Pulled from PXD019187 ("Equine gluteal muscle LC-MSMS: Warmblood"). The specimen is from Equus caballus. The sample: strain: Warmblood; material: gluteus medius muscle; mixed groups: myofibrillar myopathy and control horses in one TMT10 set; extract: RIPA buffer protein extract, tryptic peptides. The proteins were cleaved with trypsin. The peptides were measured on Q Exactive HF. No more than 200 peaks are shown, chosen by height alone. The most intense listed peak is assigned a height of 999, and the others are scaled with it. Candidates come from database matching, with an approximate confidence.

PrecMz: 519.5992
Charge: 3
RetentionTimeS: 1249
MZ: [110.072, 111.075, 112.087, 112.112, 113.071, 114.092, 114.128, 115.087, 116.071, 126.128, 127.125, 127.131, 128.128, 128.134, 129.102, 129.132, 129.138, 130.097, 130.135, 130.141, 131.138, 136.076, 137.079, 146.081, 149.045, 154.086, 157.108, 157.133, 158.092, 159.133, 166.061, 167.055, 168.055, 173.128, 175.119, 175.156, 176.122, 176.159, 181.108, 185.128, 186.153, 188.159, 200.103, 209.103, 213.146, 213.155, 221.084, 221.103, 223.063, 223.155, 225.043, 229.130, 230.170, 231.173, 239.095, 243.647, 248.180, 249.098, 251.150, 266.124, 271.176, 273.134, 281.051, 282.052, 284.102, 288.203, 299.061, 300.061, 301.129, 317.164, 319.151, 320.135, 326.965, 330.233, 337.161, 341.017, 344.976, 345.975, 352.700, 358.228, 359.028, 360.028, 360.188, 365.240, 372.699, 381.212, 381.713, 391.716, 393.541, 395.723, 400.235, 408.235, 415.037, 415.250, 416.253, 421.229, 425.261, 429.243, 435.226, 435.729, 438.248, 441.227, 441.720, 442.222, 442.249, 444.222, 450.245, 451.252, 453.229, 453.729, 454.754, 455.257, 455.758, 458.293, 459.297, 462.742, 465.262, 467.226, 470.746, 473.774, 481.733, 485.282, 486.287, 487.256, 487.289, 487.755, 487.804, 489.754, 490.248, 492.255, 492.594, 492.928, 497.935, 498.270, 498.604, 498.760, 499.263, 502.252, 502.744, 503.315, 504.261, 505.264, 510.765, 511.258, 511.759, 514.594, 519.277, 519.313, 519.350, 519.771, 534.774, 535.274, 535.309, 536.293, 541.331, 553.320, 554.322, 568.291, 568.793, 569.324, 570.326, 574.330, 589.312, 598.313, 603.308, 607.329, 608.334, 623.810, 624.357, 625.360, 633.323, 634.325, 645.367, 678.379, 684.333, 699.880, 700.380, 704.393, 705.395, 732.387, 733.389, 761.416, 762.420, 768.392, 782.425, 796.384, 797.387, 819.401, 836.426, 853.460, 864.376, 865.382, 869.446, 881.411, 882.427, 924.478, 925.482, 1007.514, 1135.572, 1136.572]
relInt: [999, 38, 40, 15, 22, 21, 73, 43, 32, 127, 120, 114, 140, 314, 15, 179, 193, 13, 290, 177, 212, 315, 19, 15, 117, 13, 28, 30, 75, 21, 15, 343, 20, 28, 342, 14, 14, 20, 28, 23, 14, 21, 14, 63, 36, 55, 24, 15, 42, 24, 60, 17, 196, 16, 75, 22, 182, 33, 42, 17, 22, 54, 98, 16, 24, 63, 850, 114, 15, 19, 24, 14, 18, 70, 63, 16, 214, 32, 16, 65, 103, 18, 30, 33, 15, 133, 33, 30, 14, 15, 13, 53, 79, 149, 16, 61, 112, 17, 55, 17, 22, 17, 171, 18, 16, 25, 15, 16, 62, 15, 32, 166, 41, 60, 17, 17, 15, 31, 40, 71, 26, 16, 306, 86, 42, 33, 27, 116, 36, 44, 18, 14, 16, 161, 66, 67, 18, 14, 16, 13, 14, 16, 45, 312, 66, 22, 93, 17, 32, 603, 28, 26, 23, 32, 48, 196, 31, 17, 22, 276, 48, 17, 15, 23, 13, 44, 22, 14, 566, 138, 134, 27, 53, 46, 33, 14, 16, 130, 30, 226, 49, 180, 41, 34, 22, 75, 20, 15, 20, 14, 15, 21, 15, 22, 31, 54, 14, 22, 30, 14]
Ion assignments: 175.12 y1 +R, 288.20 y2 +L, 425.26 y3 +H, 553.32 y4 +Q, 624.36 y5 +A, 761.42 y6 +H, 381.21 y6(2+), 924.48 y7 +Y, 462.74 y7(2+), 358.23 b1 +(tmt)-Q, 415.25 b2 +G, 486.29 b3 +A, 633.32 b4 +M(ox), 796.38 b5 +Y, 467.23 b6(2+) +H, 502.74 b7(2+) +A, 157.11 y1-18, 158.09 y1-17, 271.18 y2-17, 408.24 y3-17, 535.31 y4-18, 536.29 y4-17, 607.33 y5-17, 372.70 y6-17(2+), 1007.51 y8-64, 1135.57 y10-64, 569.32 b4-64, 732.39 b5-64, 869.45 b6-64, 330.23 a1, 458.29 a3, 768.39 a5, 498.27 precursor-64(3+), 181.11 internal-HA-28, 200.10 internal-AQ, 209.10 internal-HA, 223.16 internal-HL-28, 251.15 internal-HL, 266.12 internal-QH, 273.13 internal-YH-28, 301.13 internal-YH, 337.16 internal-HAQ, 450.25 internal-AQHL, 110.07 imm(H), 112.09 imm(R-17), 136.08 imm(Y), 230.17 cleaved tag, 126.13 reporter, 127.13 reporter, 127.13 reporter, 128.13 reporter, 128.13 reporter, 129.13 reporter, 129.14 reporter, 130.14 reporter, 130.14 reporter, 131.14 reporter, 111.08 imm(H) 13C, 137.08 imm(Y) 13C, 176.12 y1 13C, 231.17 cleaved tag 13C, 381.71 y6(2+) 13C, 416.25 b2 13C, 459.30 a3 13C, 487.29 b3 13C, 498.60 precursor-64(3+) 13C, 554.32 y4 13C, 570.33 b4-64 13C, 608.33 y5-17 13C, 625.36 y5 13C, 634.33 b4 13C, 733.39 b5-64 13C, 762.42 y6 13C, 797.39 b5 13C, 925.48 y7 13C, 1136.57 y10-64 13C
Possible sequences: {"(tmt)-QGAM(ox)YHAQHLR": "near certain"}
PTMs: a TMT 6/10/11-plex tag on the N-terminus and oxidation on M4
Chemical formula: C64[13C]4H106N21[15N]O18S
Precursor error: -7.9 ppm
Backbone bonds with an ion: 10 of 10
Protein: Tensin 1 (TNS1, A0A3Q2H7S4)
Location: 631-641
Neutral mass: 1555.776 Da
Order taken from the database: none